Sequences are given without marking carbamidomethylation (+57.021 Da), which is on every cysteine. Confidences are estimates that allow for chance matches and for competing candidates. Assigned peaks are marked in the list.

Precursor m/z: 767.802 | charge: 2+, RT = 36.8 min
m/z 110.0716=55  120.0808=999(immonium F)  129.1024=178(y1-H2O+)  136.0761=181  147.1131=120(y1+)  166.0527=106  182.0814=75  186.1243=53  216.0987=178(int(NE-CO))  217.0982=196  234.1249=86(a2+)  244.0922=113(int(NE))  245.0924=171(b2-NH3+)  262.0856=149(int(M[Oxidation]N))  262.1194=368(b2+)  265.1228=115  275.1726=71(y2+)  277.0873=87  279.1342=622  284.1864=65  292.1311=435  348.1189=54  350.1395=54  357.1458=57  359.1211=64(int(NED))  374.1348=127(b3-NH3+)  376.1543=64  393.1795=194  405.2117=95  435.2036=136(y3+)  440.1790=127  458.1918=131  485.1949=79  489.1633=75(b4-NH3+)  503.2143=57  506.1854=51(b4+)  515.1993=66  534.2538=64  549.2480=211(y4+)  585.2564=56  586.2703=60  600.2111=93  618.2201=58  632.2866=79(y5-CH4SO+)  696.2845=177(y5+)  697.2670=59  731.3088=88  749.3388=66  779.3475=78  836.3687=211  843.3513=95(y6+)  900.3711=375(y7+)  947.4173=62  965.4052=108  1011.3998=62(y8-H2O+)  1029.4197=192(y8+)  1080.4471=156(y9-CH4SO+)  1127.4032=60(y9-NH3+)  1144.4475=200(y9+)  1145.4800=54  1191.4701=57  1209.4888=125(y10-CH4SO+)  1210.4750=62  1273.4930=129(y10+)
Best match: FNEDEGFM[Oxidation]NCQK, almost certain, 99%
Mods: oxidation on M8
Formula: C63H91N17O24S2
Calculated mass: 1533.5864 Da
Explained intensity: 53%
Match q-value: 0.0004
Neutral mass: 1533.589 Da
Specificity: one end was not made by the enzyme
Order not fixed by the main ion series: F1-N2

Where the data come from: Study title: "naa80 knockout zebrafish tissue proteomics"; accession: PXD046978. Sample source (organism): Danio rerio. Tissue lysis in NP-40 buffer, reduction/alkylation, protein aggregation capture on magnetic beads, trypsin/LysC digestion, C18 desalting; nanoLC 50 cm C18, 195 min gradient, Orbitrap Exploris 480 DDA Top15 HCD. Recorded for this sample: material: gut; genotype: wild type. Proteins were digested with trypsin. Precursors were fragmented using HCD; instrument: Orbitrap Exploris 480.